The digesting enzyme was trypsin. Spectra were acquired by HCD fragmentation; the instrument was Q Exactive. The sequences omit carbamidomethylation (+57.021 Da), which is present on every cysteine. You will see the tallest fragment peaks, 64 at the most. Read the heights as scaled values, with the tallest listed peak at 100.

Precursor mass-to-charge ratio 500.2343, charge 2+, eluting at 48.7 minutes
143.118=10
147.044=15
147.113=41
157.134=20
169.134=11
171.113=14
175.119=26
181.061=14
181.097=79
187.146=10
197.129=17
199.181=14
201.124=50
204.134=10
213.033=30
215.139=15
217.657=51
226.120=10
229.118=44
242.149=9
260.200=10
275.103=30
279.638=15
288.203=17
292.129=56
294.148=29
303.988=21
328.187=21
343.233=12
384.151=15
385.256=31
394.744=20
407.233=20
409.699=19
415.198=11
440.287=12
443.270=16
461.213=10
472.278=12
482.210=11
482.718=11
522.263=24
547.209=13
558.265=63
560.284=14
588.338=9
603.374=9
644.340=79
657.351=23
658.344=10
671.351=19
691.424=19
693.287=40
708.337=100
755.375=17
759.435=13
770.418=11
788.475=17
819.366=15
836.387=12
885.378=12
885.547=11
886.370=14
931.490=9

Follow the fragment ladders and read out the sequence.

The precursor at m/z 500.2343, charge 2+, has a neutral mass of 998.454 Da.

Reading the y ions from the C-terminus, with water plus a proton (19.018) as the start:
y1 147.113: +128.095 = K
y2 294.148: +147.035 = M(+15.99)
y3 407.233: +113.085 = L/I
y4 522.263: +115.030 = D
y5 708.337: +186.074 = W
Between the last y ion and the whole peptide (MH+): 291.12 = a gap (could be Q + Y, in either order)

Combined: <291.12>WDLM(+15.99)K. These steps give only the mass of each gap. Read L as L or I.

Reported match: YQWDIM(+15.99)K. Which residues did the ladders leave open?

YQ weighs 291.122, for the gap of 291.12.
Whole peptide: calculated 998.453 Da, measured 998.454.

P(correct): 99%
Peak annotations: y1 (147.113), b2-17 (275.103), b2 (292.129), y2 (294.148), y3-64 (343.233), y3 (407.233), y6-18(2+) (409.699), WDI internal (415.198), y4 (522.263), y5-64 (644.340), y5 (708.337), y6-17 (819.366)